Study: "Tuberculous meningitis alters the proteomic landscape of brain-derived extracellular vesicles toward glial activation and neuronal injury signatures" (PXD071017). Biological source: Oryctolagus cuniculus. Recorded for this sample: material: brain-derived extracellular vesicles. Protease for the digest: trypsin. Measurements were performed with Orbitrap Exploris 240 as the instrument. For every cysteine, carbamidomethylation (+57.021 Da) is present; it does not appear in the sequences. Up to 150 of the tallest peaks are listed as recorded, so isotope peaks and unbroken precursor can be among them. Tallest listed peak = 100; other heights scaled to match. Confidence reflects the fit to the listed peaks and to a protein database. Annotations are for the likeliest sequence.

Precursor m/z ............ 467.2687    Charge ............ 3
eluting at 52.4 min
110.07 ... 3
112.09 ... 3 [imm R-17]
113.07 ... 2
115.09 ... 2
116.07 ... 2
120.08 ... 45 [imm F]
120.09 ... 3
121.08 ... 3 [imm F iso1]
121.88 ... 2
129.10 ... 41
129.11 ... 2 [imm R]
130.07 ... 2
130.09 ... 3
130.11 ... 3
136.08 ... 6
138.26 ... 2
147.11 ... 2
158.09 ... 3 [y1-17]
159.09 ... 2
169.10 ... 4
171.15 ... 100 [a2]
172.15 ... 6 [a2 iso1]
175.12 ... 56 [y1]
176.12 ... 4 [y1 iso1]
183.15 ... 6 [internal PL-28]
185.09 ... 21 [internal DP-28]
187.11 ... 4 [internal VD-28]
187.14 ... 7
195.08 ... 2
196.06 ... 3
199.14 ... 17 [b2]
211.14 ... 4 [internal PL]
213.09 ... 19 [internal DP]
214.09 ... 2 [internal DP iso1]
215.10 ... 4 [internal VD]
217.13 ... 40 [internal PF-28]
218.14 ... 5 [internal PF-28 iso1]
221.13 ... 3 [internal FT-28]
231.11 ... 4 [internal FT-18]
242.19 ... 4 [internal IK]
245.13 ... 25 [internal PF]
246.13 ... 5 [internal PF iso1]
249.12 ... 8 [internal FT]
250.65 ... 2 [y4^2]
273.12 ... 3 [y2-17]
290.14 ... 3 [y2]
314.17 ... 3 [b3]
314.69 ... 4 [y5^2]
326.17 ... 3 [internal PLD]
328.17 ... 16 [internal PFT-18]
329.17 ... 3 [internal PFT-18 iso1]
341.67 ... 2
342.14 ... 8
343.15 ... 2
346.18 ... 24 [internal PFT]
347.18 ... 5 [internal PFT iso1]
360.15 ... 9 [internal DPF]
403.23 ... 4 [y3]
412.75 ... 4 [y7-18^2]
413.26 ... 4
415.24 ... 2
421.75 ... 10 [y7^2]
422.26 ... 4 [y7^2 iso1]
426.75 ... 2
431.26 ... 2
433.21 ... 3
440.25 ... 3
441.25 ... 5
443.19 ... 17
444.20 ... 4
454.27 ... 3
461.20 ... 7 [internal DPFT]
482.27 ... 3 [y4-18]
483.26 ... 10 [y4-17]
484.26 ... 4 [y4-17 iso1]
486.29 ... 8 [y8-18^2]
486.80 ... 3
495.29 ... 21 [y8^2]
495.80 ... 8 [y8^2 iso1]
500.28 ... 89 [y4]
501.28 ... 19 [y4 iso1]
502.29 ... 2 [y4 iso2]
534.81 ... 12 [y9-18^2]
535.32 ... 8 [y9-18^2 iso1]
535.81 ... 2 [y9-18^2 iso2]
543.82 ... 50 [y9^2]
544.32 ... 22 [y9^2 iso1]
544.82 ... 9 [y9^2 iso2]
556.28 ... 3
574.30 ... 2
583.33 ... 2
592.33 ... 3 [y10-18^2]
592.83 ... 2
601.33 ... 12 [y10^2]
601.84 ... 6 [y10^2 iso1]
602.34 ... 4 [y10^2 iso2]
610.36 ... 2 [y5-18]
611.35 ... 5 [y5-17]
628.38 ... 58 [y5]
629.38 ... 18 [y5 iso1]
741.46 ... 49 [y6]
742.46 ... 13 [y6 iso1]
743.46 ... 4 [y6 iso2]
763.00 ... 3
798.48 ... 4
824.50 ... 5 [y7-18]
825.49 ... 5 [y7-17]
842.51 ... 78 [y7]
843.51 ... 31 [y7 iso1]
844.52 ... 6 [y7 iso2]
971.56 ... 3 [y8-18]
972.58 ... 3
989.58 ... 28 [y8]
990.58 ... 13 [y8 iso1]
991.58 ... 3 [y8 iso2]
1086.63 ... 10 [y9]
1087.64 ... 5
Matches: {"VVDPFTIKPLDR": 0.99}
Molecular formula: C65H106N16O18
Mass error: -2.0 ppm
Intensity explained: 87%
Bond coverage: 10 of 11
Source protein: Transketolase (TKT, G1TAH7)
Measured neutral mass: 1398.784 Da
Stretches of unproven order: none